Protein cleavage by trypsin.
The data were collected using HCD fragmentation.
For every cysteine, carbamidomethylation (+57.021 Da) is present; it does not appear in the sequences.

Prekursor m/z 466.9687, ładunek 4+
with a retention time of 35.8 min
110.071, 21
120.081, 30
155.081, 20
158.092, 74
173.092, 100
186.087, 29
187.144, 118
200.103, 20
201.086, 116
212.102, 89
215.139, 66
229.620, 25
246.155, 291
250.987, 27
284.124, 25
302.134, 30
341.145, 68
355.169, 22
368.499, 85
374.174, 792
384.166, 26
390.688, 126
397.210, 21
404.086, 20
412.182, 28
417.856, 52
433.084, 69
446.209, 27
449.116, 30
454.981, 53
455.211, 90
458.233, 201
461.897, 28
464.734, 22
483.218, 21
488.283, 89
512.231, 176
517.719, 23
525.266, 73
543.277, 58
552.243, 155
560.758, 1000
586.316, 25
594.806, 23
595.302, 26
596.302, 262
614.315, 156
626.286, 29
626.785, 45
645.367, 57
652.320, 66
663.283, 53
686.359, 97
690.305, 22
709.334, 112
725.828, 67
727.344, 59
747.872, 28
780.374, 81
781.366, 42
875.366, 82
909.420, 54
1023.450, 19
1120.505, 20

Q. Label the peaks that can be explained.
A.
| m/z | ion |
|---|---|
| 246.16 | y2 |
| 458.23 | y4 |
| 229.62 | y4(2+) |
| 595.30 | y5 |
| 652.32 | y6 |
| 709.33 | y7 |
| 355.17 | y7(2+) |
| 780.37 | y8 |
| 390.69 | y8(2+) |
| 909.42 | y9 |
| 455.21 | y9(2+) |
| 1023.45 | y10 |
| 512.23 | y10(2+) |
| 1120.51 | y11 |
| 560.76 | y11(2+) |
| 374.17 | y11(3+) |
| 626.29 | y12(2+) |
| 417.86 | y12(3+) |
| 690.31 | y14(2+) |
| 725.83 | y15(2+) |
| 201.09 | b2 |
| 302.13 | b3 |
| 543.28 | b6 |
| 614.32 | b7 |
| 158.09 | y1-NH3 |
| 446.21 | y9-H2O(2+) |
| 552.24 | y11-NH3(2+) |
| 284.12 | b3-H2O |
| 397.21 | b4-H2O |
| 525.27 | b6-H2O |
| 596.30 | b7-H2O |
| 727.34 | b8-H2O |
| 173.09 | a2 |
| 586.32 | a7 |
| 186.09 | int AGG |
| 187.14 | int TL-CO |
| 200.10 | int AGA |
| 212.10 | int PN |
| 215.14 | int TL |
| 341.15 | int PNE |
| 412.18 | int PNEA |
| 110.07 | imm H |
| 626.79 | y12(2+) M+1 |

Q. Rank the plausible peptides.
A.
1) AETLAGAMPNEAGGHPDAR (near certain, 99%)